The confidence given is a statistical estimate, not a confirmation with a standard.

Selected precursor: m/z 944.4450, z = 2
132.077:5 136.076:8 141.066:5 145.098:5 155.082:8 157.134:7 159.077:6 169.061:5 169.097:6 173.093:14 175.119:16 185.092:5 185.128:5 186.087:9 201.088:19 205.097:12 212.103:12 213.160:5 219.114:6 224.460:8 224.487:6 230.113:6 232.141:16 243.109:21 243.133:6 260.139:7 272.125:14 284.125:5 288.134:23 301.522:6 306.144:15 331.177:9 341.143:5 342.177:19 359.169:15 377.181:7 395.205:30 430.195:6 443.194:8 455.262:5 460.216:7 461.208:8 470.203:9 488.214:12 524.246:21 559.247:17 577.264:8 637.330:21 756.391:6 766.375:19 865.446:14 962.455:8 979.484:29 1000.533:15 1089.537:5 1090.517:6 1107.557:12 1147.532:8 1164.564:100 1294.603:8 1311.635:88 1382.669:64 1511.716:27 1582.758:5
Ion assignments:
175.12  y1 +R
232.14  y2 +G
395.21  y3 +Y
524.25  y4 +E
637.33  y5 +L
766.38  y6 +E
865.45  y7 +V
979.48  y8 +N
1107.56  y9 +Q
1164.56  y10 +G
1311.64  y11 +F
1382.67  y12 +A
1511.72  y13 +E
1582.76  y14 +A
205.10  b2 +FG
306.14  b3 +T
377.18  b4 +A
577.26  b6 +EA
962.46  y8-NH3
1089.54  y9-H2O
1090.52  y9-NH3
1147.53  y10-NH3
1294.60  y11-NH3
288.13  b3-H2O
359.17  b4-H2O
488.21  b5-H2O
559.25  b6-H2O
141.07  int GT-H2O
145.10  int TA-CO
155.08  int TA-H2O
159.08  int GT
173.09  int TA
186.09  int GQ
201.09  int AE
212.10  int GTA-H2O
219.11  int AF
230.11  int GTA
243.11  int QN
243.13  int EL
272.13  int AEA
342.18  int QNV
136.08  immonium Y
Match: FGTAEAFGQNVELEYGR, probability 0.90
PTMs: none
Molecular formula: C84H122N22O28
Error: -2.4 ppm
Backbone bonds with an ion: 15 of 16
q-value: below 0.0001
Stretches of unproven order: F1-G2

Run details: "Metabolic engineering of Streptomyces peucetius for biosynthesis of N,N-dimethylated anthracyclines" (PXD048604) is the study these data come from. The specimen is from Streptomyces peucetius subsp. caesius. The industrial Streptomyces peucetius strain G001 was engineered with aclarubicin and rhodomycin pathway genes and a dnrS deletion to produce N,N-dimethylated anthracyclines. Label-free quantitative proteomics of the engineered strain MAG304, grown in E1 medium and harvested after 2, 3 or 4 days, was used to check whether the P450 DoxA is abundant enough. Digestion protease: trypsin. Acquisition details: instrument Q Exactive HF, fragmentation HCD.